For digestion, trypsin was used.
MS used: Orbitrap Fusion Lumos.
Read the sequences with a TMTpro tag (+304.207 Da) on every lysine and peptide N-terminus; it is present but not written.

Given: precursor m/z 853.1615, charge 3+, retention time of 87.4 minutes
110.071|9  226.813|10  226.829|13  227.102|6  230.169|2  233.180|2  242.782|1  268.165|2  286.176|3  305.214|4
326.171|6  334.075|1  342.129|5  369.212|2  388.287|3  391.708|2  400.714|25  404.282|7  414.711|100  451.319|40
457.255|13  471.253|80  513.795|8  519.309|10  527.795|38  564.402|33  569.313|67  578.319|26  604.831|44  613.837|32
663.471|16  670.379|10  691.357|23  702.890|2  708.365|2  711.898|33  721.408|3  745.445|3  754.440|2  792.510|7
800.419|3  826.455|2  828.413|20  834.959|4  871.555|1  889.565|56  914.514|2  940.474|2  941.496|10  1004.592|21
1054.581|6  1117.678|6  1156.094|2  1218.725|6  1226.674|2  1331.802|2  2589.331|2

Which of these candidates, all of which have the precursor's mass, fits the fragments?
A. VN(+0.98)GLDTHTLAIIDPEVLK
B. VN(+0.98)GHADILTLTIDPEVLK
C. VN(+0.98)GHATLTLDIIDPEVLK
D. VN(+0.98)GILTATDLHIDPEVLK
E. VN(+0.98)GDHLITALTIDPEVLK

E. Ion types: b and y; matched: 10 for A, 15 for B, 10 for C, 10 for D and 23 for E.

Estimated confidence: 99%
Peak labels:
H immonium	110.071
internal PE	227.102
internal ITA-H2O	268.165
internal ITA	286.176
intact tag	305.214
internal IDP	326.171
internal DPE	342.129
b1	404.282
b5 2+	414.711
y1	451.319
b6 2+	471.253
b2	519.309
b7 2+	527.795
y2	564.402
b8-H2O 2+	569.313
b8 2+	578.319
b9-H2O 2+	604.831
b9 2+	613.837
y3	663.471
b10 2+	670.379
b4	691.357
b11-H2O 2+	711.898
y4	792.510
a5	800.419
b5	828.413
b13 2+	834.959
y5-H2O	871.555
y5	889.565
b6	941.496
y6	1004.592
b7	1054.581
y7	1117.678
y8	1218.725
b9	1226.674
y9	1331.802